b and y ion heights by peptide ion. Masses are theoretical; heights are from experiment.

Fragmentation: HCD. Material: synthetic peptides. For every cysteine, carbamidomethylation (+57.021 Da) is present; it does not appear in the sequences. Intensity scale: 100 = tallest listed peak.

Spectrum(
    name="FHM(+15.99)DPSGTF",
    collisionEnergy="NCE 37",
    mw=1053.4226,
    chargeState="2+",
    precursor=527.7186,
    data={166.086: (100, "y1"), 267.134: (19, "y2"), 274.102: (4, "b4^2"), 285.135: (62, "b2"), 394.655: (2, "b7^2"), 432.170: (12, "b3"), 445.179: (4, "b8^2"), 508.240: (2, "y5"), 547.197: (47, "b4"), 644.250: (4, "b5"), 731.282: (5, "b6"), 770.303: (4, "y7"), 788.303: (11, "b7"), 889.351: (4, "b8")}
)

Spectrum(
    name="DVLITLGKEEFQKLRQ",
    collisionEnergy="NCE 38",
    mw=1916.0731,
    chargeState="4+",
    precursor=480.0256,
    data={147.076: (19, "y1"), 215.103: (39, "b2"), 303.178: (19, "y2"), 416.262: (28, "y3"), 539.288: (13, "y8^2"), 544.357: (42, "y4"), 603.336: (38, "y9^2"), 631.846: (100, "y10^2"), 655.403: (9, "b6"), 672.415: (24, "y5"), 688.388: (43, "y11^2"), 738.912: (100, "y12^2"), 819.484: (34, "y6"), 948.526: (36, "y7"), 1077.569: (58, "y8"), 1262.685: (24, "y10")}
)

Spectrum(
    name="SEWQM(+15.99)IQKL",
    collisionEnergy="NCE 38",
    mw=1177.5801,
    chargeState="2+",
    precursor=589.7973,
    data={132.102: (13, "y1"), 217.082: (51, "b2"), 260.197: (100, "y2"), 388.255: (21, "y3"), 403.161: (13, "b3"), 501.340: (15, "y4"), 531.220: (13, "b4"), 648.375: (23, "y5"), 678.255: (13, "b5"), 776.433: (13, "y6"), 962.513: (8, "y7")}
)

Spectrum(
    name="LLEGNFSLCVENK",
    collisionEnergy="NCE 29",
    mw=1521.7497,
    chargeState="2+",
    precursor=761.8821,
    data={147.113: (15, "y1"), 227.175: (97, "b2"), 261.156: (41, "y2"), 356.218: (12, "b3"), 390.198: (54, "y3"), 413.239: (4, "b4"), 489.267: (23, "y4"), 527.282: (5, "b5"), 584.277: (2, "y10^2"), 648.798: (4, "y11^2"), 649.297: (61, "y5"), 674.351: (6, "b6"), 705.340: (8, "y12^2"), 762.381: (52, "y6"), 849.413: (74, "y7"), 874.467: (3, "b8"), 996.482: (38, "y8"), 1110.525: (19, "y9"), 1167.546: (84, "y10"), 1262.609: (3, "b11"), 1296.589: (100, "y11"), 1409.673: (7, "y12")}
)

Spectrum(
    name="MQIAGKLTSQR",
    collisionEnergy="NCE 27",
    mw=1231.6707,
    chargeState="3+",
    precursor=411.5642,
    data={175.119: (6, "y1"), 260.106: (41, "b2"), 303.178: (3, "y2"), 366.722: (9, "y6^2"), 373.190: (6, "b3"), 390.210: (16, "y3"), 395.233: (26, "y7^2"), 422.241: (3, "b8^2"), 430.751: (69, "y8^2"), 487.293: (100, "y9^2"), 491.257: (47, "y4"), 501.249: (1, "b5"), 551.322: (22, "y10^2"), 604.341: (45, "y5"), 732.436: (3, "y6"), 789.458: (20, "y7"), 860.495: (15, "y8")}
)

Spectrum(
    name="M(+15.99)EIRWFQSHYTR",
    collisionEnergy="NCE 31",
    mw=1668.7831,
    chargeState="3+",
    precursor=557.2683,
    data={175.119: (22, "y1"), 276.167: (17, "y2"), 277.085: (17, "b2"), 288.648: (48, "y4^2"), 332.164: (35, "y5^2"), 366.679: (4, "b5^2"), 390.169: (4, "b3"), 396.193: (9, "y6^2"), 439.230: (91, "y3"), 469.728: (9, "y7^2"), 504.242: (13, "b7^2"), 546.270: (17, "b4"), 562.767: (9, "y8^2"), 576.289: (70, "y4"), 616.287: (9, "b9^2"), 640.818: (35, "y9^2"), 663.321: (100, "y5"), 697.360: (74, "y10^2"), 732.350: (17, "b5"), 761.881: (39, "y11^2"), 791.379: (35, "y6"), 879.418: (22, "b6"), 938.448: (9, "y7"), 1007.477: (13, "b7"), 1094.509: (9, "b8")}
)

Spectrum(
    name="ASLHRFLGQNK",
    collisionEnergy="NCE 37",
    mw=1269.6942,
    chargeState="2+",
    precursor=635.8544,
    data={147.113: (53, "y1"), 159.076: (20, "b2"), 261.156: (100, "y2"), 272.160: (3, "b3"), 283.164: (7, "b5^2"), 356.698: (15, "b6^2"), 389.214: (5, "y3"), 409.219: (21, "b4"), 413.240: (18, "b7^2"), 441.751: (18, "b8^2"), 446.236: (56, "y4"), 500.278: (26, "y8^2"), 505.780: (23, "b9^2"), 556.820: (17, "y9^2"), 559.320: (13, "y5"), 562.802: (15, "b10^2"), 565.320: (76, "b5"), 600.336: (17, "y10^2"), 706.388: (16, "y6"), 712.389: (51, "b6"), 825.473: (54, "b7"), 862.489: (45, "y7"), 882.494: (68, "b8"), 999.548: (49, "y8"), 1010.553: (77, "b9"), 1112.632: (14, "y9"), 1124.596: (35, "b10"), 1199.664: (3, "y10")}
)

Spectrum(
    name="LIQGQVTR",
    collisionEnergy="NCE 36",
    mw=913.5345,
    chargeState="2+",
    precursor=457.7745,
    data={175.119: (16, "y1"), 227.175: (7, "b2"), 276.167: (18, "y2"), 375.235: (11, "y3"), 503.294: (7, "y4"), 560.315: (55, "y5"), 688.374: (100, "y6"), 801.458: (9, "y7")}
)

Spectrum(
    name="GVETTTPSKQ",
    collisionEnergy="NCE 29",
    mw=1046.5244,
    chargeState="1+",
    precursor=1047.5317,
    data={157.097: (2, "b2"), 275.171: (7, "y2"), 286.140: (4, "b3"), 362.203: (4, "y3"), 387.187: (5, "b4"), 459.256: (100, "y4"), 488.235: (2, "b5"), 560.304: (16, "y5"), 589.283: (6, "b6"), 661.352: (8, "y6"), 762.399: (8, "y7"), 891.442: (6, "y8"), 901.463: (4, "b9")}
)

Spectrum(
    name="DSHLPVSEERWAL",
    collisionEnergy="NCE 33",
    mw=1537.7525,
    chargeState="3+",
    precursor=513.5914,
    data={132.102: (75, "y1"), 203.066: (2, "b2"), 203.139: (12, "y2"), 227.108: (1, "b4^2"), 275.635: (19, "b5^2"), 340.125: (100, "b3"), 368.685: (7, "b7^2"), 453.209: (96, "b4"), 545.319: (15, "y4"), 550.262: (25, "b5"), 575.778: (11, "b10^2"), 649.330: (13, "b6"), 668.818: (6, "b11^2"), 674.362: (31, "y5"), 704.336: (6, "b12^2"), 803.405: (20, "y6"), 865.405: (1, "b8"), 890.437: (37, "y7")}
)